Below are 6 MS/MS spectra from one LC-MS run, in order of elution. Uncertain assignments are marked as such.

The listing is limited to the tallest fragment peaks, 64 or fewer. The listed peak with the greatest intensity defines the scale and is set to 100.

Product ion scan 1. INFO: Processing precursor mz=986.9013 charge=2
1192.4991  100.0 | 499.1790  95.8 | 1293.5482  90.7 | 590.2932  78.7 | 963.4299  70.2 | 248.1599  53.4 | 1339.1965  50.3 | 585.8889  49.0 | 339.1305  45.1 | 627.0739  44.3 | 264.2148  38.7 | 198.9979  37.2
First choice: ESANDYTNDNQMNNNTK, 90%
Mods: none
Ions assigned: y10+ at 1192.4991; b5-H2O+ at 499.1790; y11+ at 1293.5482; y5+ at 590.2932; y8+ at 963.4299; y2+ at 248.1599

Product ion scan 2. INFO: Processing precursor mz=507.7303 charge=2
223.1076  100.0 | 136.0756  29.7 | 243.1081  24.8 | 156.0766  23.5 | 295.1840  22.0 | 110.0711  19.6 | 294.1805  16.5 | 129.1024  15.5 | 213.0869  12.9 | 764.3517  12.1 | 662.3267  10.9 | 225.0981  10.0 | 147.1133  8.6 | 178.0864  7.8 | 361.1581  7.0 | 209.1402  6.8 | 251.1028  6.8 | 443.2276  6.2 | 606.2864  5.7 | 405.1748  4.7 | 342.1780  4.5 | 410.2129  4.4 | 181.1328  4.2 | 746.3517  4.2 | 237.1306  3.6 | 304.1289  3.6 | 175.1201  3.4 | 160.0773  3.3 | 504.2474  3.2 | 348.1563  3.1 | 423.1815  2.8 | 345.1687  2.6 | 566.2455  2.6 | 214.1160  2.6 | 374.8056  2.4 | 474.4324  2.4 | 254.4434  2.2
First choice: SYGTYTVSH, 99%
Mods: none
Ions assigned: a2+ at 223.1076; immonium Y at 136.0756; y2+ at 243.1081; y1+ at 156.0766; immonium H at 110.0711; y7+ at 764.3517; y2-H2O+ at 225.0981; b2+ at 251.1028; y4+ at 443.2276; y5+ at 606.2864; y3+ at 342.1780; y7-H2O+ at 746.3517; y6-H2O++ at 345.1687

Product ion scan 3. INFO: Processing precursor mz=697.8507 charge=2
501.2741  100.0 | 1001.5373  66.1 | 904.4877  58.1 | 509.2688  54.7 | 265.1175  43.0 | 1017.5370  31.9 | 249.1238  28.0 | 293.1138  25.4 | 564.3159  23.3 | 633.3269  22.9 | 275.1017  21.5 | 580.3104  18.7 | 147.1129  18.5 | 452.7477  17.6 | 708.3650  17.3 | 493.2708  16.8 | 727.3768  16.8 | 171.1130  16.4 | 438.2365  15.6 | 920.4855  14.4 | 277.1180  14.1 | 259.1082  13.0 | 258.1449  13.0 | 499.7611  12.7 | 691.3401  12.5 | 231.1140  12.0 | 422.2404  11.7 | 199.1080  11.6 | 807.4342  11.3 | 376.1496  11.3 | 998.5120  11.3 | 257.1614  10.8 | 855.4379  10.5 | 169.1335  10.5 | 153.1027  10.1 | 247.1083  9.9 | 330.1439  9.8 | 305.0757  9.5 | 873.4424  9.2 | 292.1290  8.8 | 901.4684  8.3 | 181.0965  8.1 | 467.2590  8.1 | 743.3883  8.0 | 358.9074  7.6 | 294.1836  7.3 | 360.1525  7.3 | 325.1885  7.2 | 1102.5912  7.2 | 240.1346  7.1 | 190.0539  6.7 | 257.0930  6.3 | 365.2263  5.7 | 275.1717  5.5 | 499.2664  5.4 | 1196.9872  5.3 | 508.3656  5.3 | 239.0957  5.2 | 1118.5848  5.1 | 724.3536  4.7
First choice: no peptide assigned

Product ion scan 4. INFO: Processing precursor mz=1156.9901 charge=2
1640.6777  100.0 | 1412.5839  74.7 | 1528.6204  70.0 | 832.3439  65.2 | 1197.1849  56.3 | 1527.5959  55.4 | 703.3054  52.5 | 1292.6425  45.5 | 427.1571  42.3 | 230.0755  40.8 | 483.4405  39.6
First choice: NDTNNILDSSYNEEGNENNR selected as M+1, 90%
Mods: none
Ions assigned: y14+ at 1640.6777; y12+ at 1412.5839; y7+ at 832.3439; y13+ at 1527.5959; y6+ at 703.3054; b4-H2O+ at 427.1571; b2+ at 230.0755

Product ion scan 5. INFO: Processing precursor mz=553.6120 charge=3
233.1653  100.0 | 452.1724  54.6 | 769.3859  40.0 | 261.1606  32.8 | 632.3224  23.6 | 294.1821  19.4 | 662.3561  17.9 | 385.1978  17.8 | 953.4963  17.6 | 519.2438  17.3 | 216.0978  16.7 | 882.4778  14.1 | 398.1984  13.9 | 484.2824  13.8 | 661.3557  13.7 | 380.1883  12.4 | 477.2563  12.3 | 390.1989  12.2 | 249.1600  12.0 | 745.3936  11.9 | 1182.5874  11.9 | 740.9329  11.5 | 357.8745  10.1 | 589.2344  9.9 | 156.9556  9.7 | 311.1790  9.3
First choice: FITNNDAIHLENEK selected as M+1, 99%
Mods: none
Ions assigned: a2+ at 233.1653; y6+ at 769.3859; b2+ at 261.1606; y5+ at 632.3224; y6++ at 385.1978; y8+ at 953.4963; y4+ at 519.2438; int(TN) at 216.0978; y7+ at 882.4778; y8++ at 477.2563; y3+ at 390.1989; y10+ at 1182.5874

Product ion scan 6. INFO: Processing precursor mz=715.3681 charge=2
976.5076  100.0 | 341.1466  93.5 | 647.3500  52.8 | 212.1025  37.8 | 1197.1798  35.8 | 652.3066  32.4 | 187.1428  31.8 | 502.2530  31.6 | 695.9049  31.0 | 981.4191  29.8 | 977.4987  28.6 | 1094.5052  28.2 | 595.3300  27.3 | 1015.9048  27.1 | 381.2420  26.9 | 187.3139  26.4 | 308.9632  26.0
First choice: PNEISEISLANSR, 90%
Mods: none
Ions assigned: y9+ at 976.5076; b3+ at 341.1466; y6+ at 647.3500; b2+ at 212.1025; b6-H2O+ at 652.3066

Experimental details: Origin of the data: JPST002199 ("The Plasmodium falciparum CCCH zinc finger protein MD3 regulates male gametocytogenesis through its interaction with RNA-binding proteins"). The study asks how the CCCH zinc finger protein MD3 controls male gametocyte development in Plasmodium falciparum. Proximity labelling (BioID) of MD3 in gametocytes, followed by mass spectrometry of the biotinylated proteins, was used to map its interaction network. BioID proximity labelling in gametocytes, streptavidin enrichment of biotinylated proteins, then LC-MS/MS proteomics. Sample details: organism: Plasmodium falciparum. Proteolytic enzyme: trypsin. The fragments were produced by HCD.